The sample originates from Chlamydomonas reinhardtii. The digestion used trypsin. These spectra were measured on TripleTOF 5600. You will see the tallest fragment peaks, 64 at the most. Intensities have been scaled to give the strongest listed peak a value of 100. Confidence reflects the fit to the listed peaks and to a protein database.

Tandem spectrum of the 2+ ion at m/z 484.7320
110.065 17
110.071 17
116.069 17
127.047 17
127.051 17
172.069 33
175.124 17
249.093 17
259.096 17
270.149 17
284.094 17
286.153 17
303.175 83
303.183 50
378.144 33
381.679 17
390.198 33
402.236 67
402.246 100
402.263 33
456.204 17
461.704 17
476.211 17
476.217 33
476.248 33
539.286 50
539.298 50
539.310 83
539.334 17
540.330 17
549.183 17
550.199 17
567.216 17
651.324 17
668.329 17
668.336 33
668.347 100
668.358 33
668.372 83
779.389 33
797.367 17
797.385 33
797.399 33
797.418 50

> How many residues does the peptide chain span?
Residue count: 8.

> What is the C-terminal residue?
Residue: arginine (R).

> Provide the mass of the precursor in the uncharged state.
Neutral mass: 967.449 Da; formula: (m/z − 1.00728) × 2.

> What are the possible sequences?
GNEEHVQR - 99%

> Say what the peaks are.
y3	402.246
y5	668.347
y2	303.175
y4	539.310
b2	172.069
y6-18^2+	390.198
parent-17^2+	476.217
y6-18	779.389
y6	797.385
Imm-H	110.071
y2-17	286.153
b5-17	550.199
b5	567.216
y5-17	651.324

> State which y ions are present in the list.
y2, y3, y4, y5 and y6.

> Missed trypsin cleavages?
Missed cleavages: none.